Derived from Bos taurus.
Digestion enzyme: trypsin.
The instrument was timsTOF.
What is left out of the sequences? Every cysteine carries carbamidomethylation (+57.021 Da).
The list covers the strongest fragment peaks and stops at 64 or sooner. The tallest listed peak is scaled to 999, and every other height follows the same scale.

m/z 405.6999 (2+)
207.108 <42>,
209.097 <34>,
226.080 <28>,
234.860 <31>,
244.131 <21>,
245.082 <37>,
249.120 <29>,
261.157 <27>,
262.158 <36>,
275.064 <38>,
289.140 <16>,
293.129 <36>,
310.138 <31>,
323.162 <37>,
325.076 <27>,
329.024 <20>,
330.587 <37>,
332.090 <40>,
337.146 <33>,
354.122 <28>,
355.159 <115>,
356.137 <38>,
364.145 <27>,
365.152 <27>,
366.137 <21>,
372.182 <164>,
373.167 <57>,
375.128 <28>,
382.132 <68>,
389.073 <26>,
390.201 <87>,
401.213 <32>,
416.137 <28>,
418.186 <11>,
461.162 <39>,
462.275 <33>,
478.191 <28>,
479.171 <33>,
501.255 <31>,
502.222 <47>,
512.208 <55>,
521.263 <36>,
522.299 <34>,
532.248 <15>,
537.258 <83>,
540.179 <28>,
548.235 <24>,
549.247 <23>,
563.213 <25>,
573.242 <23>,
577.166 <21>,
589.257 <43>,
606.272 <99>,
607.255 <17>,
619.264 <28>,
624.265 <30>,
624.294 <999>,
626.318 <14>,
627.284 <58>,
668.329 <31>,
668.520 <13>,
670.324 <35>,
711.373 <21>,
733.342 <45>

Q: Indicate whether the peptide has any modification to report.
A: No modifications to list.

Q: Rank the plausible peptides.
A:
1. SVSFENK: 95%

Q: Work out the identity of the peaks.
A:
261.157,y2
390.201,y3
537.258,y4
624.294,y5
244.131,y2-NH3
372.182,y3-H2O
373.167,y3-NH3
532.248,b5-H2O
478.191,int(SFEN)

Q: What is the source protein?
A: Zona pellucida sperm-binding protein 2 (ZP2, Q9BH10), residues 281 to 287.